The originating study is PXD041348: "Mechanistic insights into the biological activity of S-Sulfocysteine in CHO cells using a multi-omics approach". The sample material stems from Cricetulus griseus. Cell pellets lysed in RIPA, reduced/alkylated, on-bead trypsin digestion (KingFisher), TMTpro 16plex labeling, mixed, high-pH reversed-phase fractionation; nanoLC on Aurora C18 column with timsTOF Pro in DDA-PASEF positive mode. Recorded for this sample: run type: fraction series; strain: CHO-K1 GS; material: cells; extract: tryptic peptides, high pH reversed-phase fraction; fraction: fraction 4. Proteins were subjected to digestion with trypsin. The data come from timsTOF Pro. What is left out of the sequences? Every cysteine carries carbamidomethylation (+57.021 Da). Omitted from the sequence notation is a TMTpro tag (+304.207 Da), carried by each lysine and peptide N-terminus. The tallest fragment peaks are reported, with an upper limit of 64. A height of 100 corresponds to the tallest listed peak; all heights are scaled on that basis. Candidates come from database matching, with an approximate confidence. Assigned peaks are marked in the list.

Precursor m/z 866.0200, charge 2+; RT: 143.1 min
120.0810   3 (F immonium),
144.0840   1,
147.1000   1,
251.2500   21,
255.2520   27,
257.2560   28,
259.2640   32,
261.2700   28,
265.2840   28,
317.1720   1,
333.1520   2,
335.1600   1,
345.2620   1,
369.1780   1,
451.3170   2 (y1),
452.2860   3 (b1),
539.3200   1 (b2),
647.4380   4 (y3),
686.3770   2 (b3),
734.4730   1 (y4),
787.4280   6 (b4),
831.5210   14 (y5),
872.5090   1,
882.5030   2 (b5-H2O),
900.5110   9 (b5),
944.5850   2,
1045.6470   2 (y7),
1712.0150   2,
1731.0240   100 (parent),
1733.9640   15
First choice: FSFTLPSPVK
Posterior probability: 90%
Molecular formula: C71[13C]14H133N13[15N]4O20
Matched intensity: 44%
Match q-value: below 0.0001
Precursor neutral mass: 1730.025 Da
Residues the ladder does not order: P8-V9